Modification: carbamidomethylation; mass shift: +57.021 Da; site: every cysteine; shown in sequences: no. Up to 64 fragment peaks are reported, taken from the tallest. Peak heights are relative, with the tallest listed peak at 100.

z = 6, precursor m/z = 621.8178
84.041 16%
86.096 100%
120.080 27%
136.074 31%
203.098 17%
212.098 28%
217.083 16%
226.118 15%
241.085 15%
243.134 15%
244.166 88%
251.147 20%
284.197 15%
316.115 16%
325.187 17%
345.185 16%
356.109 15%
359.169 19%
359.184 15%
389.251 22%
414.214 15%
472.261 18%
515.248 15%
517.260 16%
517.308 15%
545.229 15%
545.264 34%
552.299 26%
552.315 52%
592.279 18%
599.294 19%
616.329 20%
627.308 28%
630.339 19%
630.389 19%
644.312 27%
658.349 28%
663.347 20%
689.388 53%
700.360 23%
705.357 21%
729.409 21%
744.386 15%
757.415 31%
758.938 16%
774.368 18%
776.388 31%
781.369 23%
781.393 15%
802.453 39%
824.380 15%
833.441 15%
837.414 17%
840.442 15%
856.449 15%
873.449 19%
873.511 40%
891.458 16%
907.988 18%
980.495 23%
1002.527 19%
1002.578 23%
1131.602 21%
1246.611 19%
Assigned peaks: 389.251 = y3, 552.315 = y4, 345.185 = y5 2+, 802.453 = y6, 873.511 = y7, 1002.527 = y8, 1246.611 = y10, 781.369 = y13 2+, 325.187 = b3, 472.261 = b4, 757.415 = b6, 840.442 = b7-H2O, 729.409 = a6, 284.197 = int(LLG), 316.115 = int(GEE), 359.169 = int(PNF), 414.214 = int(LHY), 86.096 = immonium L/I, 120.080 = immonium F, 136.074 = immonium Y
Ranked matches:
- IPNFWVTTFVNHPQVSALLGEEDEEALHYLTR - 90%
Formula: C171H253N43O51 | Monoisotopic mass: 3724.8526 Da | Matched intensity: 37% | Cleavages seen: 11 of 31 | Protein: Protein SET (SET, Q01105) | Residues: 91-122 | Taxon: Homo sapiens

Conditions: Derived from Homo sapiens. The sample: material: induced pluripotent stem cells; strain: 32R1-P32. The proteins had been digested by trypsin. For these measurements the instrument was TripleTOF 5600.